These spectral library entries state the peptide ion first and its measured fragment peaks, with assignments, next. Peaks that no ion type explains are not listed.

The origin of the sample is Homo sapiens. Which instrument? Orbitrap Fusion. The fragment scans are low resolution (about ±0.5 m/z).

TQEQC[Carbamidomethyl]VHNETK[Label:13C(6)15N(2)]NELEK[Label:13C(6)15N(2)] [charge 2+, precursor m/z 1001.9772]
230.1 (572) "b2"
359.0 (470) "b3"
397.2 (354) "y3"
487.1 (362) "b4"
640.3 (351) "y5"
739.6 (290) "b12(2+)"
804.1 (446) "b13(2+)"
855.4 (287) "a7"
877.4 (381) "y7"
878.6 (390) "y14-H2O(2+)"
883.4 (454) "b7"
887.2 (294) "y14(2+)"
992.7 (426) "precursor-H2O(2+)"
1103.4 (375) "y9-NH3"
1120.6 (513) "y9"
1121.6 (258) "y9 13C"
1126.3 (319) "b9"
1257.6 (999) "y10"
1258.6 (685) "y10 13C"
1356.6 (407) "y11"
1357.6 (294) "y11 13C"
Estimated probability: 99%